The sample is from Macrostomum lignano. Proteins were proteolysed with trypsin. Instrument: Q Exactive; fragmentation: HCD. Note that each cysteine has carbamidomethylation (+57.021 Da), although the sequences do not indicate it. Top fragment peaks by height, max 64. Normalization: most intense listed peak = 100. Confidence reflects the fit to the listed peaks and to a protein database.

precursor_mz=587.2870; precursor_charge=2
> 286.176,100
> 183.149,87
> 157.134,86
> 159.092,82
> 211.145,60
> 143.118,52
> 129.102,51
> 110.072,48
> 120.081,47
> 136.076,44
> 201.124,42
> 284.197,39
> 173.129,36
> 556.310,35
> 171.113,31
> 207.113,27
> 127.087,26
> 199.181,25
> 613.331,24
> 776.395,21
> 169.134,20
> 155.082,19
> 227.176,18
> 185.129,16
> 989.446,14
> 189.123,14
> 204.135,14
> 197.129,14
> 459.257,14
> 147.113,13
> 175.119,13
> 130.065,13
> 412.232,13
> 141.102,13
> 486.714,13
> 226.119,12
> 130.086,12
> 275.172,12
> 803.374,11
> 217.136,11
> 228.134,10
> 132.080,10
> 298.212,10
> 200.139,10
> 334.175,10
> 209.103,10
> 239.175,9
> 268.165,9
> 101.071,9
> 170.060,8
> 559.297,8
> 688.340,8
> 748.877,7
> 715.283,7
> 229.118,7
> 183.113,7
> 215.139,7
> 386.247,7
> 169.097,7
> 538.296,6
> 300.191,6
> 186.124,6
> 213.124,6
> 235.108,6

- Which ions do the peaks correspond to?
  147.113 (y1), 204.135 (y2), 275.172 (y3), 412.232 (y4), 559.297 (y5), 688.340 (y6), 803.374 (y7), 989.446 (y8), 185.129 (b2), 129.102 (y1-H2O), 130.086 (y1-NH3), 186.124 (y2-H2O), 486.714 (y8-NH3++), 157.134 (a2), 110.072 (H immonium), 120.081 (F immonium), 159.092 (W immonium)

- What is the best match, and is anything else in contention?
  1. AIWDEFHAGK: confident, 99%

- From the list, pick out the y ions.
  y1, y2, y3, y4, y5, y6, y7 and y8.